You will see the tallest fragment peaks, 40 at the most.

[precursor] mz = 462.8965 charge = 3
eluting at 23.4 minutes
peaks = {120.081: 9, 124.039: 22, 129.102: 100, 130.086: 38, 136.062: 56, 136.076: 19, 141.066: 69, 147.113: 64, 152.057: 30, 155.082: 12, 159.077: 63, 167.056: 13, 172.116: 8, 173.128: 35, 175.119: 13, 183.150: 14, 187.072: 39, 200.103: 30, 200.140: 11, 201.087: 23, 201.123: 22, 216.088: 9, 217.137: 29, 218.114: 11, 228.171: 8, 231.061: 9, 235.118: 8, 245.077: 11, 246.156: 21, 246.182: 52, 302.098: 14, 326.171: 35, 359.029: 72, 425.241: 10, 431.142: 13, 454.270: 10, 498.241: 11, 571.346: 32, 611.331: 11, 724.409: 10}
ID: GEADDEAKPIDVK
Assignment confidence: probable, 90%
Close rivals: none
Modifications: none; Calculated mass: 1385.6674 Da; Bonds covered: 4 of 12; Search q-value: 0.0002; Species: Proteus mirabilis; Precursor neutral mass: 1385.668 Da; Residues the ladder does not order: G1-E2, A3-K8, P9-D11
Peaks accounted for: y1+ at 147.113 | y2+ at 246.182 | y5+ at 571.346 | b2+ at 187.072 | y1-H2O+ at 129.102 | y1-NH3+ at 130.086 | y2-H2O+ at 228.171 | a2+ at 159.077 | internal ADD at 302.098 | internal PID at 326.171 | internal PIDV at 425.241 | internal EADD at 431.142 | internal KPID at 454.270

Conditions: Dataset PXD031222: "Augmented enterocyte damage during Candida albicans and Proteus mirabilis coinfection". The study covers Candida albicans and Proteus mirabilis HI4320. Recorded for this sample: strain: HI4320; medium: KBM cell culture medium; treatment: none (unconditioned medium); time: 5 h. The proteins were cleaved with trypsin. The mass spectrometer used for acquisition was Q Exactive HF.